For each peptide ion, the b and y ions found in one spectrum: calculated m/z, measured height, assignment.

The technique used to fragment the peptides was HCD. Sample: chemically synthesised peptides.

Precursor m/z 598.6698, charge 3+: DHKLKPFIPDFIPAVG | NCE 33
175.108,41 = y_2 / 246.145,2 = y_3 / 253.093,31 = b_2 / 343.198,34 = y_4 / 381.188,6 = b_3 / 490.290,5 = b_8^2 / 494.272,9 = b_4 / 538.816,2 = b_9^2 /
596.330,11 = b_10^2 / 622.367,4 = b_5 / 669.864,89 = b_11^2 / 719.420,2 = b_6 / 726.406,100 = b_12^2 / 774.932,7 = b_13^2 / 810.451,20 = b_14^2 / 866.488,1 = b_7 /
979.572,12 = b_8 / 1076.625,1 = b_9 / 1338.720,4 = b_11 / 1451.805,1 = b_12

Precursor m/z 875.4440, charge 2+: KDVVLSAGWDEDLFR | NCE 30
175.119,14 = y_1 / 244.129,33 = b_2 / 322.187,5 = y_2 / 343.198,41 = b_3 / 357.213,8 = b_7^2 / 435.271,26 = y_3 / 442.266,38 = b_4 / 550.298,8 = y_4 /
555.350,35 = b_5 / 642.382,11 = b_6 / 654.815,1 = y_11^2 / 679.341,20 = y_5 / 713.419,15 = b_7 / 770.441,5 = b_8 / 794.368,13 = y_6 / 956.520,3 = b_9 /
980.447,13 = y_7 / 1037.469,57 = y_8 / 1071.547,3 = b_10 / 1108.506,45 = y_9 / 1195.538,100 = y_10 / 1308.622,78 = y_11 / 1315.616,5 = b_12 / 1407.690,27 = y_12 /
1428.701,1 = b_13 / 1506.759,10 = y_13 / 1621.786,11 = y_14

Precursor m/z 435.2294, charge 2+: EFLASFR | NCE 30
175.119,10 = y_1 / 277.118,11 = b_2 / 297.174,2 = y_5^2 / 322.187,9 = y_2 / 409.219,54 = y_3 / 480.257,100 = y_4 / 593.341,58 = y_5 / 740.409,3 = y_6

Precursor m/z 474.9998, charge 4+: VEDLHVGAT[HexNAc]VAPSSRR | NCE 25
169.100,6 = y_4^3 / 175.119,13 = y_1 / 229.118,100 = b_2 / 297.648,8 = b_5^2 / 301.672,43 = y_5^2 / 337.191,27 = y_6^2 / 344.145,72 = b_3 / 457.229,23 = b_4 /
480.923,41 = y_12^3 / 556.960,92 = y_14^3 / 574.307,21 = y_9^2 / 594.288,79 = b_5 / 599.974,70 = y_15^3 / 602.337,49 = y_5 / 602.818,39 = y_10^2 / 652.352,31 = y_11^2 /
673.374,8 = y_6 / 693.357,55 = b_6

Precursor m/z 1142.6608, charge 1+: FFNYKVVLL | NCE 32
295.144,30 = b_2 / 409.187,100 = b_3 / 572.250,40 = b_4 / 700.345,16 = b_5 / 799.414,98 = b_6 / 898.482,54 = b_7 / 1011.566,21 = b_8

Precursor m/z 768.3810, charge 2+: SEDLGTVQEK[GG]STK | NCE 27
147.113,4 = y_1 / 217.082,21 = b_2 / 248.160,6 = y_2 / 332.109,94 = b_3 / 335.193,15 = y_3 / 445.193,12 = b_4 / 467.254,2 = y_7^2 / 502.214,8 = b_5 /
517.777,3 = y_8^2 / 546.288,9 = y_9^2 / 577.330,15 = y_4 / 602.830,18 = y_10^2 / 603.262,7 = b_6 / 660.344,25 = y_11^2 / 702.330,7 = b_7 / 706.373,21 = y_5 /
724.865,2 = y_12^2 / 830.389,2 = b_8 / 834.432,52 = y_6 / 933.500,41 = y_7 / 959.432,3 = b_9 / 1034.548,31 = y_8 / 1091.569,100 = y_9 / 1201.570,5 = b_10 /
1204.653,11 = y_10 / 1288.602,1 = b_11 / 1319.680,13 = y_11 / 1389.649,1 = b_12

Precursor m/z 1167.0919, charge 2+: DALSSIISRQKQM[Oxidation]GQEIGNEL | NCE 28
300.155,29 = b_3 / 545.293,29 = y_5 / 587.304,14 = b_6 / 674.336,14 = y_6 / 859.416,14 = y_8 / 894.949,57 = b_16^2 / 943.521,43 = b_9 / 951.491,100 = b_17^2 /
980.002,14 = b_18^2 / 1017.518,14 = y_18^2 / 1037.023,57 = b_19^2 / 1071.579,29 = b_10 / 1101.545,100 = b_20^2 / 1109.578,43 = y_20^2 / 1134.510,29 = y_10 / 1199.674,57 = b_11 /
1327.733,14 = b_12

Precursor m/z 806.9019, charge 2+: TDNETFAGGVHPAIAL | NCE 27
203.139,22 = y_2 / 217.082,33 = b_2 / 331.125,33 = b_3 / 460.167,44 = b_4 / 484.313,44 = y_5 / 561.215,22 = b_5 / 621.372,33 = y_6 / 708.284,11 = b_6 /
777.462,22 = y_8 / 834.483,89 = y_9 / 905.520,100 = y_10 / 1052.589,89 = y_11 / 1153.636,67 = y_12 / 1282.679,11 = y_13